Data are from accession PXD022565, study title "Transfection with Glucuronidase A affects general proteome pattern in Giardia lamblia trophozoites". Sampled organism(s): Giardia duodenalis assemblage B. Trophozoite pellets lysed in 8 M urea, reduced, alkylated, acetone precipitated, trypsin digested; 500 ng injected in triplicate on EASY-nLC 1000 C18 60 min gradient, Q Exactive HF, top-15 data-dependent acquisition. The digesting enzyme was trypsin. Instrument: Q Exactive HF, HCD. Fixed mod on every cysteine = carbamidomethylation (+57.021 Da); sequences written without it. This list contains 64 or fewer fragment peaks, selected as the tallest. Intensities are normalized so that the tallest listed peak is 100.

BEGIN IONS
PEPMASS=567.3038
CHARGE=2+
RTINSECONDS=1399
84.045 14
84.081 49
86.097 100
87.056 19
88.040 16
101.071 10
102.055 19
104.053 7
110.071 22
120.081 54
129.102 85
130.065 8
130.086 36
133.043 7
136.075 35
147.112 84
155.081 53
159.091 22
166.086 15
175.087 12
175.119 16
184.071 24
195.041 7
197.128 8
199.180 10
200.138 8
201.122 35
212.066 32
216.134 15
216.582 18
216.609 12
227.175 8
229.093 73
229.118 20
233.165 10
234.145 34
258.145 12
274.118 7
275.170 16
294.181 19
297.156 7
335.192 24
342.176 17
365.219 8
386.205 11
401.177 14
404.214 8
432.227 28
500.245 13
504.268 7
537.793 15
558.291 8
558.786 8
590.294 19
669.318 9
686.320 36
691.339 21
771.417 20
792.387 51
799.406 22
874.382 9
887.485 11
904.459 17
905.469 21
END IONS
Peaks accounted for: 147.112 (y1) | 234.145 (y2) | 335.192 (y3) | 401.177 (b3) | 500.245 (b4) | 686.320 (b5) | 799.406 (b6) | 129.102 (y1-H2O) | 130.086 (y1-NH3) | 216.134 (y2-H2O) | 771.417 (a6) | 558.291 (parent-H2O^2) | 558.786 (parent-NH3^2) | 84.045 (imm. E-H2O) | 84.081 (imm. K-NH3) | 86.097 (imm. L/I) | 88.040 (imm. D) | 102.055 (imm. E) | 159.091 (imm. W)
Matches: {"REDVWITSK": "99%"}
Modified residues: none | Elemental formula: C50H80N14O16 | Monoisotopic mass: 1132.5877 Da | Precursor error: +4.7 ppm | Share of listed intensity explained: 42%
Probable second peptide in the scan: NNITTWEQK (2+, m/z 567.28): 229.093 (b2) | 275.170 (y2) | 342.176 (b3) | 404.214 (y3) | 590.294 (y4) | 691.339 (y5) | 792.387 (y6) | 905.469 (y7)